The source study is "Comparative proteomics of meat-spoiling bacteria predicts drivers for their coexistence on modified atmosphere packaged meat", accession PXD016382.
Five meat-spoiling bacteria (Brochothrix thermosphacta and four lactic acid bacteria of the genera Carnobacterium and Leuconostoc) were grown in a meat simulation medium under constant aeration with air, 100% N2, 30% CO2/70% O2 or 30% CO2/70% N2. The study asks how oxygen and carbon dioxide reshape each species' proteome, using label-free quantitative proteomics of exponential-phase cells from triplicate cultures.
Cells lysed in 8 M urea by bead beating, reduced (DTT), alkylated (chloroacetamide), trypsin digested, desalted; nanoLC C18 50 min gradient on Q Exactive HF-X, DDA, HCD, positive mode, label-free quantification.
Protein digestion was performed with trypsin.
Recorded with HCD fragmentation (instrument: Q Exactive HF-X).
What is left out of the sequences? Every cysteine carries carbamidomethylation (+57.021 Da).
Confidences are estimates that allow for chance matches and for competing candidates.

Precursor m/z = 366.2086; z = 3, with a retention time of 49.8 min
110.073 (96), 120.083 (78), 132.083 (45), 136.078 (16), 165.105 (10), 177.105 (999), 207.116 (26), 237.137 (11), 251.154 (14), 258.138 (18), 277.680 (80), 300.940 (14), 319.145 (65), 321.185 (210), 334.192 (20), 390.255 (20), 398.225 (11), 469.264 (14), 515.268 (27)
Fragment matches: 319.145 [y2+ +HY], 515.268 [y4+ +PV], 258.138 [y4++], 469.264 [b4+], 110.073 [imm(H)], 120.083 [imm(F)], 136.078 [imm(Y)]
Hits:
  ALHFLPVHY (prob. 0.45)
Measured neutral mass: 1095.604 Da